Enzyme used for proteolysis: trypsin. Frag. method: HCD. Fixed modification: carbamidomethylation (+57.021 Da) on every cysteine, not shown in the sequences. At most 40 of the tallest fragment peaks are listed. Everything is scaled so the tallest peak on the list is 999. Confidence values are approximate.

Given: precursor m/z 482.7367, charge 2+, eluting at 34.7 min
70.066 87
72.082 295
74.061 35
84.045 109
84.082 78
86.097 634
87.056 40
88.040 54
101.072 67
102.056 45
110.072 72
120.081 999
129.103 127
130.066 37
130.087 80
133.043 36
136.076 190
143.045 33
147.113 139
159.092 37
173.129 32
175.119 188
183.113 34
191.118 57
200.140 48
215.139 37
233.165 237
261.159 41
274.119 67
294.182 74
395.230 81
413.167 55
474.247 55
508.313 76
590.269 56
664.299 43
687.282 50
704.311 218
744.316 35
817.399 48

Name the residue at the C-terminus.
It is arginine (R).

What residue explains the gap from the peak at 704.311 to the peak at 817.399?
The separation is 113.088, consistent with leucine or isoleucine (L/I) at residue mass 113.084.

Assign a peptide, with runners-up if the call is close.
FLNNWDR
Confidence in the match: 95%

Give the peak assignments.
86.097 is immonium L/I | 87.056 is immonium N | 88.040 is immonium D | 120.081 is immonium F | 159.092 is immonium W | 175.119 is y1 | 233.165 is a2 | 261.159 is b2 | 590.269 is y4 | 687.282 is y5-NH3 | 704.311 is y5 | 817.399 is y6

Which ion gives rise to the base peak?
m/z 120.081 is immonium F: the immonium ion of phenylalanine.